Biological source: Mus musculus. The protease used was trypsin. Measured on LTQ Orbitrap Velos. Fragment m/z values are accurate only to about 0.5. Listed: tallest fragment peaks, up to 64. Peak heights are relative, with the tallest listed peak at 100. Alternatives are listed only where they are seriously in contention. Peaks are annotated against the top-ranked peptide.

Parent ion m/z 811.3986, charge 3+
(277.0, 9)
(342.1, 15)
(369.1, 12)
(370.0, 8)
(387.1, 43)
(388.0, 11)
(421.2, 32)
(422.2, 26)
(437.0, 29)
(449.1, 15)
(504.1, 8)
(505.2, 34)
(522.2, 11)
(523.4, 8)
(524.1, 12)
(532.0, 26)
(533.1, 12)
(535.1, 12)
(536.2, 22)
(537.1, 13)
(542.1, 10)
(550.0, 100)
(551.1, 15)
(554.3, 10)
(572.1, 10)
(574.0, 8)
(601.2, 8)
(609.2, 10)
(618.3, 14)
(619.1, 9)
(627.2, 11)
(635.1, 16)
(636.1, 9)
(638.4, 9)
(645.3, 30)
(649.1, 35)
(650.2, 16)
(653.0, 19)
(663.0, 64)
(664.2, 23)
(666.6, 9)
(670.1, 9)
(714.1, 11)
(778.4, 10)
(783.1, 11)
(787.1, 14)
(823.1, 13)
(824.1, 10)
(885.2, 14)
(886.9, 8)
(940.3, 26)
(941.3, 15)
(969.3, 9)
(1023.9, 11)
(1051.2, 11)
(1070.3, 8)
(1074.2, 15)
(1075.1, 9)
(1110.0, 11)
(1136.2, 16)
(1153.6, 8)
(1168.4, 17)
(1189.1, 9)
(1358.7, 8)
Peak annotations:
y3 +FVR	421.2
y4 +D	536.2
y5 +I	649.1
y7 +YK	940.3
y14²⁺	885.2
b4	387.1
b5 +Y	550.0
b6 +L	663.0
b7 +C(+57.02)	823.1
b10 +SPE	1136.2
b4-H2O	369.1
b5-H2O	532.0
a6	635.1
b4 M+1	388.0
b5-H2O M+1	533.1
b5 M+1	551.1
y5 M+1	650.2
b6 M+1	664.2
y7 M+1	941.3
Possible identities:
1. ITGDYLC(+57.02)SPEENIYKIDFVR: 99%
Formula: C109H166N26O35S | Theoretical neutral mass: 2431.1730 Da | Mass error: +0.4 ppm | Matched intensity: 48% | Bonds covered: 9 of 19 | From protein: Protein unc-119 homolog A (Unc119, Q9Z2R6) | Protein positions: 71-90 | Protein's organism: Mus musculus | Neutral mass: 2431.174 Da | Residues whose order the peaks leave open: I1-D4, S8-E10, E11-I13, Y14-K15, F18-R20